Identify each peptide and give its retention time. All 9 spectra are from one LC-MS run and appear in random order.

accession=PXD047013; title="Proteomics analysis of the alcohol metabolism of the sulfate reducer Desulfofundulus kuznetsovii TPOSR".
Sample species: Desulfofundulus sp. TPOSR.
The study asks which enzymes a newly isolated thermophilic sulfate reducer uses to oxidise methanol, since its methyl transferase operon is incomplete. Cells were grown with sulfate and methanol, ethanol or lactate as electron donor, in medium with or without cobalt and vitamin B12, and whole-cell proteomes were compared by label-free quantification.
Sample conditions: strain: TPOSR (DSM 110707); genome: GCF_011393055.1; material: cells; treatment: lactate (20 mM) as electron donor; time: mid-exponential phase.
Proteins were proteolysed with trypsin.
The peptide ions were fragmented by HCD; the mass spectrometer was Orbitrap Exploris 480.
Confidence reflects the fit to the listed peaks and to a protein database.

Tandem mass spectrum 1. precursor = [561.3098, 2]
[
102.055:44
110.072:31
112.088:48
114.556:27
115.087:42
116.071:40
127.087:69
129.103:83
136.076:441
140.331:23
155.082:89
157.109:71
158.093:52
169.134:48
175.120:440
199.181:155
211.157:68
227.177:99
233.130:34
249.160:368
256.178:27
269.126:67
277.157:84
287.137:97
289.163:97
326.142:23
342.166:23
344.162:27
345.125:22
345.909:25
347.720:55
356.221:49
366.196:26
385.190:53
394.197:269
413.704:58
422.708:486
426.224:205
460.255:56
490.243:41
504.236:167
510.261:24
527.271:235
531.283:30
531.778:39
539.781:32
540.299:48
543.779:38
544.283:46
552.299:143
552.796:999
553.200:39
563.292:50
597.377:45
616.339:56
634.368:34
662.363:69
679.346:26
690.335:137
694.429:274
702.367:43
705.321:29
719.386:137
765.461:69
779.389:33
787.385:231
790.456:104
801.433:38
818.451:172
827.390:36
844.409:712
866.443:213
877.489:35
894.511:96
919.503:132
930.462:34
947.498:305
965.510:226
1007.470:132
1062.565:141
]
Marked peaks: y1 175.120; y4 460.255; y6 616.339; y8 866.443; y9 965.510; b2 256.178; b5 563.292; b6 662.363; b7 719.386; b8 818.451; b9 947.498; y1-18 157.109; y1-17 158.093; y2-17 287.137; b7-17 702.367; b8-17 801.433; b9-17 930.462; a6 634.368; a8 790.456; a9 919.503; precursor-18^2+ 552.299; precursor-17^2+ 552.796; imm(E) 102.055; imm(R-17) 112.088; imm(Y) 136.076
Putative IDs:
* RVSYGVGVER (99%)
Looks chimeric with: LYGPYTHGGR (2+), giving b2 277.157; y3 289.163; y4 426.224; y5 527.271; y6 690.335; y7 787.385; y8 844.409; y9 1007.470
RT: 14.5 min

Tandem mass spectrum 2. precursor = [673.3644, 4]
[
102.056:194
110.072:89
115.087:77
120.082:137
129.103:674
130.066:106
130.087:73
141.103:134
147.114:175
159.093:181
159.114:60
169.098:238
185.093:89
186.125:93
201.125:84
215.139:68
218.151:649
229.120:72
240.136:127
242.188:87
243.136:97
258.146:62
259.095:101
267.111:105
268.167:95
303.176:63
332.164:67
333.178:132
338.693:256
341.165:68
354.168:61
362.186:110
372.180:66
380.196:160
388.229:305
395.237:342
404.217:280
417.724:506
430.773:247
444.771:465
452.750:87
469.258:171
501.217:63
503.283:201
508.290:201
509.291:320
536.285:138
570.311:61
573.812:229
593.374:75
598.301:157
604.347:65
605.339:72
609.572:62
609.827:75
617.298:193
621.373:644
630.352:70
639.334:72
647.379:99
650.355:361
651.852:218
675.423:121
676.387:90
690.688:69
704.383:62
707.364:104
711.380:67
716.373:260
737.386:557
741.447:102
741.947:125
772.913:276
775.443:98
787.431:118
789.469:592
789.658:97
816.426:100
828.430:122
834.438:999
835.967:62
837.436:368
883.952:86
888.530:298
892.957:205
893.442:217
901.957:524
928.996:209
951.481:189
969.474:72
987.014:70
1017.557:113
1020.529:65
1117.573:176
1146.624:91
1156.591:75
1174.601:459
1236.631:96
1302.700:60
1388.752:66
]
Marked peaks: y1 147.114; y2 218.151; y3 333.178; y4 404.217; y5 503.283; y6 650.355; y7 737.386; y8 834.438; y8^2+ 417.724; y9 1020.529; y10 1117.573; y11 1174.601; y12 1302.700; y12^2+ 651.852; y13^2+ 716.373; y14^2+ 772.913; y15^2+ 837.436; y16^2+ 901.957; y17^2+ 951.481; y18^2+ 987.014; y19^3+ 690.688; y21^2+ 1156.591; b2 242.188; b4 508.290; b5 621.373; b7 789.469; b7^2+ 395.237; b8 888.530; b8^2+ 444.771; b9^2+ 509.291; b10 1146.624; b10^2+ 573.812; b11^2+ 630.352; b12 1388.752; b14^2+ 787.431; b15^2+ 835.967; b16^2+ 928.996; y1-18 129.103; y1-17 130.087; y2-17 201.125; y5-18^2+ 243.136; y8-18 816.426; y13-18^2+ 707.364; y15-18^2+ 828.430; y16-18^2+ 892.957; y16-17^2+ 893.442; b5-17 604.347; internal-PA-28 141.103; internal-PA 169.098; internal-PS 185.093; internal-KG 186.125; internal-VE 229.120; internal-EK-18 240.136; internal-EK 258.146; internal-EE 259.095; internal-HE 267.111; internal-PAV 268.167; internal-PSF 332.164; internal-GPW 341.165; internal-EEL-18 354.168; internal-HEI-18 362.186; internal-EEL 372.180; internal-HEI 380.196; internal-KGPW 469.258; internal-PSFVAD 617.298; internal-PAVEEL 639.334; imm(E) 102.056; imm(H) 110.072; imm(F) 120.082; imm(W) 159.093
Putative IDs:
* IKHEIPAVEELEKGPWPSFVADAK (99%)
RT: 35.4 min

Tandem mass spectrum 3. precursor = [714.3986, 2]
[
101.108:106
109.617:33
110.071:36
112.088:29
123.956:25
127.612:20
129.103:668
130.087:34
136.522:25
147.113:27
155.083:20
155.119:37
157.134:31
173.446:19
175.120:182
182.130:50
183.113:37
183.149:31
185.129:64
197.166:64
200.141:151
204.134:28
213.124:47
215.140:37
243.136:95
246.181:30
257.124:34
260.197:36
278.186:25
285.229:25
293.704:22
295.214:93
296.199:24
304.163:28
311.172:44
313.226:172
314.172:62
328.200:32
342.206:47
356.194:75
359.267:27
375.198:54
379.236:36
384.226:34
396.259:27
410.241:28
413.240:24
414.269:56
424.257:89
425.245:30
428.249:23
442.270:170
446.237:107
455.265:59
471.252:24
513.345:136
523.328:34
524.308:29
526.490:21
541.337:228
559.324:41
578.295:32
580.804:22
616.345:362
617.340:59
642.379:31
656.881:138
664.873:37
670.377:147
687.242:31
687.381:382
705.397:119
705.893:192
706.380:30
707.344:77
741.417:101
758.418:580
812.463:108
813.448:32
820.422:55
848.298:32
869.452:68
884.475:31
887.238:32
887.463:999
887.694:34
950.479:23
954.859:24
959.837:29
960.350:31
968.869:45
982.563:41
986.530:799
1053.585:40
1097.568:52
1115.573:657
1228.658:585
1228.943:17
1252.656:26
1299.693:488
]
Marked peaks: y1 175.120; y2 304.163; y3 375.198; y4 446.237; y5 559.324; y6 616.345; y7 687.381; y8 758.418; y9 887.463; y10 986.530; y11 1115.573; y12 1228.658; y13 1299.693; b2 200.141; b3 313.226; b4 442.270; b5 541.337; b6 670.377; b7 741.417; b10 982.563; y9-18 869.452; y11-18 1097.568; b2-18 182.130; b2-17 183.113; b3-18 295.214; b3-17 296.199; b4-18 424.257; b4-17 425.245; b5-18 523.328; b5-17 524.308; a1 101.108; a3 285.229; a5 513.345; precursor-18^2+ 705.397; precursor-17^2+ 705.893; internal-AL-28 157.134; internal-AL 185.129; internal-LE-28 215.140; internal-LE 243.136; internal-ALE 314.172; internal-LEV 342.206; internal-ALEV 413.240; imm(R-17) 112.088
Putative IDs:
* KALEVEAAGLAAER (99%)
RT: 22.3 min

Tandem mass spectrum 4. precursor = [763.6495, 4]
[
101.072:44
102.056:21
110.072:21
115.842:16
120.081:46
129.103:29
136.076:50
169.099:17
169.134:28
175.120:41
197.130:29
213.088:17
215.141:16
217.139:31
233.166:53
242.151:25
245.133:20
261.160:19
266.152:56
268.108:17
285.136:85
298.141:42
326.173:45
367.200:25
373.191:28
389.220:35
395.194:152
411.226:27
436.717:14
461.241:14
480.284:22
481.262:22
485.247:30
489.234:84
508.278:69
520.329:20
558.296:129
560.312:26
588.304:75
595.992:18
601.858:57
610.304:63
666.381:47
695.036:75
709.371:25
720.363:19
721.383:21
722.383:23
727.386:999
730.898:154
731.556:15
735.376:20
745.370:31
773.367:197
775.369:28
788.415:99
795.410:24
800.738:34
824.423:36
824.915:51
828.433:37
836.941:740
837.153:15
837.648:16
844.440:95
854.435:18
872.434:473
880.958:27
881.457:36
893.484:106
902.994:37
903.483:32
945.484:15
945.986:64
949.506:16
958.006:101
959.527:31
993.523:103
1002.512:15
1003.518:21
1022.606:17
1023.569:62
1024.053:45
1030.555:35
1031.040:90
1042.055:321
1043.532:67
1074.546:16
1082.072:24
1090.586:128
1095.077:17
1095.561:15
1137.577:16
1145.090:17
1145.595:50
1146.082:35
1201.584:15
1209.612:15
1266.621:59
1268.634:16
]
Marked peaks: y1 175.120; y9^2+ 520.329; y10^2+ 601.858; y11^2+ 666.381; y12^2+ 730.898; y13^2+ 788.415; y14^2+ 836.941; y14^3+ 558.296; y15^2+ 893.484; y15^3+ 595.992; y16^2+ 958.006; y17^2+ 993.523; y18^2+ 1042.055; y18^3+ 695.036; y19^2+ 1090.586; y19^3+ 727.386; b2 285.136; b4 481.262; b5 610.304; b6 773.367; b7 872.434; b7^2+ 436.717; b8^2+ 485.247; b10 1137.577; b11 1266.621; y9-17 1022.606; y12-17^2+ 722.383; y14-17^2+ 828.433; y19-17^2+ 1082.072; a6 745.370; a7 844.440; internal-PA 169.099; internal-PV-28 169.134; internal-PV 197.130; internal-PD 213.088; internal-PPA 266.152; internal-PAE 298.141; internal-PVE 326.173; internal-PPAE 395.194; internal-PAEL 411.226; internal-PVEY 489.234; internal-PPAEL 508.278; internal-PVEYV 588.304; imm(E) 102.056; imm(H) 110.072; imm(F) 120.081; imm(Y) 136.076
Putative IDs:
* FHPVEYVPPAELPDEEYPLILNTGRR (99%)
RT: 35.7 min

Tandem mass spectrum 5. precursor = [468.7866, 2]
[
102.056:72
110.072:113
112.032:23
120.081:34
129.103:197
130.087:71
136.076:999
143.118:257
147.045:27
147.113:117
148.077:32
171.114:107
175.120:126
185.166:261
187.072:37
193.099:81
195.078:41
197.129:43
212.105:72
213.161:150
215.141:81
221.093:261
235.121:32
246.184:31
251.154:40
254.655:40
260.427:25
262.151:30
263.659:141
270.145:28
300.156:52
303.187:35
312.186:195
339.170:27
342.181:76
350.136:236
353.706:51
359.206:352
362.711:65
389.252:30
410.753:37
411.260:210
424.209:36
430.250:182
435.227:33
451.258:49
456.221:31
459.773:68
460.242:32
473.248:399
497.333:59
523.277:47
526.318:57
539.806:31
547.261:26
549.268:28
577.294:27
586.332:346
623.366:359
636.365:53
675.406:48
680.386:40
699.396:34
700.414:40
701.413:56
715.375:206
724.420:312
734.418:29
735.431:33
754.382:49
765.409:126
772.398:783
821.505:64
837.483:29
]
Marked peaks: y1 175.120; y3 389.252; y4 526.318; y4^2+ 263.659; y5 623.366; y5^2+ 312.186; y6 724.420; y6^2+ 362.711; b2 213.161; b4 411.260; y4-18^2+ 254.655; y6-18^2+ 353.706; a2 185.166; imm(H) 110.072
Putative IDs:
* VITPHTLR (99%)
Looks chimeric with: YGEINPSR (2+), giving b2 221.093; y2 262.151; b3 350.136; y3 359.206; y4 473.248; y5 586.332; y6 715.375; y7 772.398
RT: 13.8 min

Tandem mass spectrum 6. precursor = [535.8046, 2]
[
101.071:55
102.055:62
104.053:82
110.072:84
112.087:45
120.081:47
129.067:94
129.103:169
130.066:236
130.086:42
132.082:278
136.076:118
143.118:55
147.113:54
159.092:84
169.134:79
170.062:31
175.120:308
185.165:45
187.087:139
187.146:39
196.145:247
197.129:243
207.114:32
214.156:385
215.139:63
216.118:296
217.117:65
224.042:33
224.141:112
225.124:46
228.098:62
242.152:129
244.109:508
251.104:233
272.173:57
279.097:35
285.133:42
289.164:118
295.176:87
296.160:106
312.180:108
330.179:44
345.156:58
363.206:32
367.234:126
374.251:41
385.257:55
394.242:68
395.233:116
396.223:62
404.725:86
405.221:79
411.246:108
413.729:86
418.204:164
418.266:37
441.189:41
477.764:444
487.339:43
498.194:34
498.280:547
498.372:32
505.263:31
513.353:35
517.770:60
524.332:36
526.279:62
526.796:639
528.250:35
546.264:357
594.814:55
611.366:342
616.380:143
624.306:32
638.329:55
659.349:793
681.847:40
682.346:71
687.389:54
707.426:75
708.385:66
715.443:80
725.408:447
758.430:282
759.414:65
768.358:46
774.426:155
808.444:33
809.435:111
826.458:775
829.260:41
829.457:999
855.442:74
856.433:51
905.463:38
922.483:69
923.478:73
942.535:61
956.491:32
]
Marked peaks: y1 175.120; y3 289.164; y4 418.204; y5 546.264; y6 659.349; y6^2+ 330.179; y7 758.430; y8 829.457; y9 942.535; b2 242.152; y5-18 528.250; b2-18 224.141; b2-17 225.124; b3-18 295.176; b3-17 296.160; b4-18 394.242; b4-17 395.233; a1 101.071; a2 214.156; precursor-18^2+ 526.796; imm(E) 102.055; imm(R-17) 112.087
Putative IDs:
* QIAVLQEGGR (99%)
RT: 20.3 min

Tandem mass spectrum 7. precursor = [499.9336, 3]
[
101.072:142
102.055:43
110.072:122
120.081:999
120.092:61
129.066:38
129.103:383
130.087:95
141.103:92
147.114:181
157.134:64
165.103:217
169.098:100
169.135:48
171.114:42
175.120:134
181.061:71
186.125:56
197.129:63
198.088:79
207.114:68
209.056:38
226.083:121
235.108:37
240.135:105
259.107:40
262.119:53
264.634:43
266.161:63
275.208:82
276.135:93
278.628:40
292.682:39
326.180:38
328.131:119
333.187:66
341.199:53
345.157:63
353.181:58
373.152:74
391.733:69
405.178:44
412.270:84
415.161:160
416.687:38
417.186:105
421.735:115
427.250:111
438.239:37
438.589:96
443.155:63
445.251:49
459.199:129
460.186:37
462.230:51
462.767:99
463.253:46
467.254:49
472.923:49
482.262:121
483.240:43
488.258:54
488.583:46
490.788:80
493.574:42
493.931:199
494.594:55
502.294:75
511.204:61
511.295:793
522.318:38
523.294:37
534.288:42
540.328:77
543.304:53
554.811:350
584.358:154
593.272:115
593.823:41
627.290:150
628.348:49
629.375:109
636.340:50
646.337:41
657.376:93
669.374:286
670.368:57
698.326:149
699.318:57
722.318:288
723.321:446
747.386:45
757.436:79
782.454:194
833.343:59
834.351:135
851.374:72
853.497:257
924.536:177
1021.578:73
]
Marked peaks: y1 147.114; y2 275.208; y3 412.270; y4 540.328; y5 669.374; y6 782.454; y6^2+ 391.733; y7 853.497; y7^2+ 427.250; y8 924.536; y8^2+ 462.767; y9 1021.578; y9^2+ 511.295; y10^2+ 554.811; y11^2+ 628.348; y1-18 129.103; y1-17 130.087; y4-18 522.318; y4-17 523.294; y5-18^2+ 326.180; y9-18^2+ 502.294; b2-17 226.083; b3-17 373.152; b4-18 459.199; b4-17 460.186; b6-18 627.290; b7-18 698.326; b7-17 699.318; a1 101.072; precursor-18^3+ 493.931; internal-PA-28 141.103; internal-PA 169.098; internal-FS-28 207.114; internal-FS 235.108; internal-PAA 240.135; internal-NF 262.119; internal-HK 266.161; internal-PAALE 482.262; imm(E) 102.055; imm(H) 110.072; imm(F) 120.081
Putative IDs:
* QNFSPAALEQHKK (99%)
RT: 16.4 min

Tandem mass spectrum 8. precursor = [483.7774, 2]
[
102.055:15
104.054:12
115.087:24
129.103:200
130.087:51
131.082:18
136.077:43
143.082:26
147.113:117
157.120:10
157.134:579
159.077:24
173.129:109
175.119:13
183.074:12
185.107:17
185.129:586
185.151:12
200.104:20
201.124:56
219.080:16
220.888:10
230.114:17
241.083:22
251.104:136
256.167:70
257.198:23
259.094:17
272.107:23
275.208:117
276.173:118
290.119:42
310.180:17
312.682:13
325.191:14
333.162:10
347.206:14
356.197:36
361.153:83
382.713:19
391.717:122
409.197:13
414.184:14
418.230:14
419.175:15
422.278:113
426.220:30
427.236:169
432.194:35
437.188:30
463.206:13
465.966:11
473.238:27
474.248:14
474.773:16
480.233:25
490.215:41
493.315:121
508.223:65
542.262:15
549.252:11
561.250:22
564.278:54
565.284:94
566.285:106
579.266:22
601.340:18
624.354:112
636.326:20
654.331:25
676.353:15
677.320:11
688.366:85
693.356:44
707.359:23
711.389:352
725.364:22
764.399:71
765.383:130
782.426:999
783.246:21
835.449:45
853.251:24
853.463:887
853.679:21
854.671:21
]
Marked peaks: y1 147.113; y2 275.208; y3 422.278; y4 493.315; y5 624.354; y5^2+ 312.682; y6 711.389; y6^2+ 356.197; y7 782.426; y7^2+ 391.717; y8 853.463; y8^2+ 427.236; b2 185.129; b3 256.167; y1-18 129.103; y1-17 130.087; y2-18 257.198; y7-18^2+ 382.713; y8-18 835.449; y8-18^2+ 418.230; b4-18 325.191; a2 157.134; precursor-18^2+ 474.773; internal-AA-28 115.087; internal-AS-28 131.082; internal-AA 143.082; internal-AS 159.077; internal-SM 219.080; internal-AAS 230.114; internal-ASM-18 272.107; internal-FK 276.173; internal-ASM 290.119; internal-AFK 347.206; internal-AASM 361.153; internal-SMAF 437.188; imm(M) 104.054
Putative IDs:
* IAASMAFKK (99%)
RT: 15.5 min

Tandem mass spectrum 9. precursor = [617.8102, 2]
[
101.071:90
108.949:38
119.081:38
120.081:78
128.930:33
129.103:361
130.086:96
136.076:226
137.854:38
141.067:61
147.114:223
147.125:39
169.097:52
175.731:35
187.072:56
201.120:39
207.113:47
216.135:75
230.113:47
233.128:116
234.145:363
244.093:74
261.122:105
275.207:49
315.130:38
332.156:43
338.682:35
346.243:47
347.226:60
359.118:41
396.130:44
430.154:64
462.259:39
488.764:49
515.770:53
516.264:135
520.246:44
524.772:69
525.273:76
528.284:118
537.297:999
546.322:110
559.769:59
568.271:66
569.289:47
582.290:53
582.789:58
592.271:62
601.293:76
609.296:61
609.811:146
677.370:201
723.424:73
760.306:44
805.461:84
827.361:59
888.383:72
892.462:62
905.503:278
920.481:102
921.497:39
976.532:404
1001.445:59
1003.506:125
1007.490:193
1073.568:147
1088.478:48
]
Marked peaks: y1 147.114; y2 234.145; y3 347.226; y6 546.322; y7 677.370; y8 805.461; y9 920.481; y10^2+ 524.772; y11^2+ 582.290; b2 187.072; b3 315.130; b4 430.154; b9 888.383; y1-18 129.103; y1-17 130.086; y2-18 216.135; y10-18^2+ 515.770; y10-17^2+ 516.264; precursor-17^2+ 609.296; internal-DQD 359.118; imm(Q) 101.071; y10^2+ iso1 525.273; y11^2+ iso1 582.789
Putative IDs:
* ADQDKMGAALSK (99%)
RT: 12.7 min